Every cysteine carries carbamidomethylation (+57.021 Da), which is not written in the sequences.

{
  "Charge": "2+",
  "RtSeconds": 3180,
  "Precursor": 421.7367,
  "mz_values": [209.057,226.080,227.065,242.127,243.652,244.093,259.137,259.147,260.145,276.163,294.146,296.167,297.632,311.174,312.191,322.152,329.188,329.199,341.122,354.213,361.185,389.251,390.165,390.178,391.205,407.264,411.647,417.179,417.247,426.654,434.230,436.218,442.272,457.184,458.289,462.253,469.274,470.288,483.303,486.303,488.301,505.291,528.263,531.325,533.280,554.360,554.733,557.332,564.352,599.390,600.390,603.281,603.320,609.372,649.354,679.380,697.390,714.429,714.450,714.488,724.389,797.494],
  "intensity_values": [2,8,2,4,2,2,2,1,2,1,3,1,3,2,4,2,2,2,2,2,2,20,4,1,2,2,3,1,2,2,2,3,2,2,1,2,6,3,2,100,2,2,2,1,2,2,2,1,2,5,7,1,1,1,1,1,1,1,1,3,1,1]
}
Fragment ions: b2-H2O (226.08), b2-NH3 (227.07), y4^2 (243.65), b2 (244.09), y2-NH3 (259.14), y2 (276.16), int(PIT) (312.19), a3 (329.19), y3 (389.25), b4-H2O (436.22), y4-NH3 (469.27), y4 (486.30), y5 (599.39)
Possible identities:
1. ENLPITR (confidence 90%)
Modified residues: none
Calculated mass: 841.4658 Da
Precursor mass error: -8.2 ppm
Share of listed intensity explained: 62%
Protein: TonB-linked outer membrane protein, SusC/RagA family (SAMN05444388_101374, A0A1M5GE35)
Location: 131-137
Species: Flavobacterium johnsoniae

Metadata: The sample is from Flavobacterium johnsoniae. The protease here was trypsin. The experiment used timsTOF Pro as its mass spectrometer.